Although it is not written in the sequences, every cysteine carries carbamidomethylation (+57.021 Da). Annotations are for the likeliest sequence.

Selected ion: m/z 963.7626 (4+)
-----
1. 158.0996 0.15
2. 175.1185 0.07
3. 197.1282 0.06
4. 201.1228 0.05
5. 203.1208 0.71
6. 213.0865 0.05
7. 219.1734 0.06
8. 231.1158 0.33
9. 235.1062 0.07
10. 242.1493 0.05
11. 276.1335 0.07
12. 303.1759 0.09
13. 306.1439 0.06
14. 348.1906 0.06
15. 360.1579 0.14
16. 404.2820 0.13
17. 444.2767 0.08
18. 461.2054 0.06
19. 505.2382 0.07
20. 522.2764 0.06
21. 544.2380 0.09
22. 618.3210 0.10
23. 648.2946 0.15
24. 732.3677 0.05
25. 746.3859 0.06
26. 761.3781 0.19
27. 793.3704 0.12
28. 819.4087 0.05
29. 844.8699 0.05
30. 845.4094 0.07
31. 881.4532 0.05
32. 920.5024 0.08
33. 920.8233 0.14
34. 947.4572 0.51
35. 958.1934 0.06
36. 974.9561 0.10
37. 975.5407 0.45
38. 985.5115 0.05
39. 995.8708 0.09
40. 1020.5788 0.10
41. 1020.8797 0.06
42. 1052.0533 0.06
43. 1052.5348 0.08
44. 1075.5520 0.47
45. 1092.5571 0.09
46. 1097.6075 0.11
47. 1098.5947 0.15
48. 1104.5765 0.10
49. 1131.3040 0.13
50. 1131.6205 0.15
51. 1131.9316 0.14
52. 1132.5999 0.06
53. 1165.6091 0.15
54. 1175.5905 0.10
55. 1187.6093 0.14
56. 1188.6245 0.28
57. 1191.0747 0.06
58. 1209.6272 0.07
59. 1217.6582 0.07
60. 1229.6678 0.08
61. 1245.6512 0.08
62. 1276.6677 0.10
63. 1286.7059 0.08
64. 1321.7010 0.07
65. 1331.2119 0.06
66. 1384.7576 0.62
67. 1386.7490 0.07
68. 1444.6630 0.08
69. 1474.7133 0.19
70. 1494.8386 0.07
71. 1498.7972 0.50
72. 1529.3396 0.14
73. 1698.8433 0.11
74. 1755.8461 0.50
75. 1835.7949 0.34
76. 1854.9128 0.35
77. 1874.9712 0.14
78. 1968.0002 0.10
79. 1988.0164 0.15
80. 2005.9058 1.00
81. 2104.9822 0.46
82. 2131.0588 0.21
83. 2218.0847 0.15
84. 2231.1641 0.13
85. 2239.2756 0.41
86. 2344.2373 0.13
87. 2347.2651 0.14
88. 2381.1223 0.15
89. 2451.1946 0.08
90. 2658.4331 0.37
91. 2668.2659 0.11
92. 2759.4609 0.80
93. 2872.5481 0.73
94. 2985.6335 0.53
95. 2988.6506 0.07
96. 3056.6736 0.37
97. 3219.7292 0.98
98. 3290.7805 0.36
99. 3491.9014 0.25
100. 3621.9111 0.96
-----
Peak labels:
175.1185 → y(1)
303.1759 → y(2)
648.2946 → y(5)
761.3781 → y(6)
947.4572 → y(7)
1075.5520 → y(8)
1188.6245 → y(9)
1384.7576 → y(11)
1498.7972 → y(12)
1874.9712 → y(15)
1052.0533 → y(17)++
2231.1641 → y(18)
1229.6678 → y(20)++
2658.4331 → y(22)
2759.4609 → y(23)
920.5024 → y(23)+++
2872.5481 → y(24)
958.1934 → y(24)+++
2985.6335 → y(25)
3056.6736 → y(26)
3219.7292 → y(27)
3290.7805 → y(28)
1097.6075 → y(28)+++
3621.9111 → y(31)
231.1158 → b(2)
360.1579 → b(3)
461.2054 → b(4)
544.2380 → b(5)-H2O
203.1208 → a(2)
197.1282 → internal-PV
201.1228 → internal-SL
235.1062 → internal-AY
306.1439 → internal-AYA
348.1906 → internal-YAL
Candidates:
- MVETTAYALLTSLNLKDINYVNPVIKWLSEEQR - 99%
Calculated monoisotopic mass: 3851.0179 Da; Precursor error: +0.9 ppm; Matched intensity: 52%; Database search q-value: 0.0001; Protein match: Complement C5 (C5, P01031); Location: 1247-1279; Organism: Homo sapiens; Precursor neutral mass: 3851.021 Da; Residues the ladder does not order: M1-V2, S12-L13, N14-L15, D17-I18, N19-V21, P23-V24, S29-E31

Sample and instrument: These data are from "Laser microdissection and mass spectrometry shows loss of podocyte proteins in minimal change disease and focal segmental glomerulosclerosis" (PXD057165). The sample derives from Homo sapiens. Observational proteomic study comparing podocyte proteins in laser-microdissected glomeruli from kidney biopsies of adults with minimal change disease and primary focal segmental glomerulosclerosis against membranous nephropathy (proteinuric control) and time-zero kidney transplant biopsies (nonproteinuric control). Each case was processed and analysed separately by label-free LC-MS/MS. The sample: material: kidney glomeruli (laser-microdissected, FFPE biopsy); clinical group: membranous nephropathy. For digestion, trypsin was used. Measured on Q Exactive.